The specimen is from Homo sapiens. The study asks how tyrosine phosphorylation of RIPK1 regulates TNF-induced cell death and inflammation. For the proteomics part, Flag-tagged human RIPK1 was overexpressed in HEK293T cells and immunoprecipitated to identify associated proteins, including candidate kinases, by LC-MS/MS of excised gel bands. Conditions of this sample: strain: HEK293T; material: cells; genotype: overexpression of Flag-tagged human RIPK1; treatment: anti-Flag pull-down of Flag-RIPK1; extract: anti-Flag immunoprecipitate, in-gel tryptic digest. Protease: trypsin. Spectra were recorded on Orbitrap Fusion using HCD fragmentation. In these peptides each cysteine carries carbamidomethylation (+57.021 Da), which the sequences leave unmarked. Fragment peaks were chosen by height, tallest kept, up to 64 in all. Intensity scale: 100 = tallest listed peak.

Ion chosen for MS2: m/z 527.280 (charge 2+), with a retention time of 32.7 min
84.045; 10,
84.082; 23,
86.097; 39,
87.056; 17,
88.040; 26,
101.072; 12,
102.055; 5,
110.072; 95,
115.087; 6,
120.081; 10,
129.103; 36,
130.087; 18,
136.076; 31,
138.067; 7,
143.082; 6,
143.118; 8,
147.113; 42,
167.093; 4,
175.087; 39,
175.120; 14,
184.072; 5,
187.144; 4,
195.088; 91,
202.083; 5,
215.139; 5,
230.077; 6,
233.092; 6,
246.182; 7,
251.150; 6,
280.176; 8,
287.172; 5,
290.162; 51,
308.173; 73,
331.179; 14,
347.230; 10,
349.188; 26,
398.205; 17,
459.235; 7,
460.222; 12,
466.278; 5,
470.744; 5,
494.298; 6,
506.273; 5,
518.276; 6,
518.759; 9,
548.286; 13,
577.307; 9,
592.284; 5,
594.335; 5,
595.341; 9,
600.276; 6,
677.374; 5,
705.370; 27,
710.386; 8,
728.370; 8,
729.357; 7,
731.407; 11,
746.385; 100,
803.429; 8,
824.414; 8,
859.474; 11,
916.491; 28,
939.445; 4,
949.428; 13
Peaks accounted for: 746.385 is y6, 110.072 is imm H, 195.088 is b2, 308.173 is b3, 290.162 is b3-H2O, 147.113 is y1, 86.097 is imm L/I, 129.103 is y1-H2O, 916.491 is y8, 705.370 is b7, 349.188 is y2, 84.082 is imm K-NH3, 130.087 is y1-NH3, 398.205 is PTAQ internal, 331.179 is y2-H2O, 548.286 is y4, 101.072 is imm Q, 460.222 is y3-NH3, 859.474 is y7, 84.045 is imm Q-NH3, 577.307 is b6, 280.176 is a3, 728.370 is y6-H2O, 459.235 is y3-H2O, 729.357 is y6-NH3, 518.276 is parent-H2O²⁺, 600.276 is PTAQW[+15.9949] internal, 506.273 is b5, 677.374 is a7, 167.093 is a2
Peptide call: HGIPTAQW[+15.9949]K (highly likely)
Modifications: oxidation on W8
Chemical formula: C48H72N14O13
Calculated mass: 1052.5403 Da
Bonds covered: 7 of 8
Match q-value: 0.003
Protein's organism: Homo sapiens
Observed mass: 1052.545 Da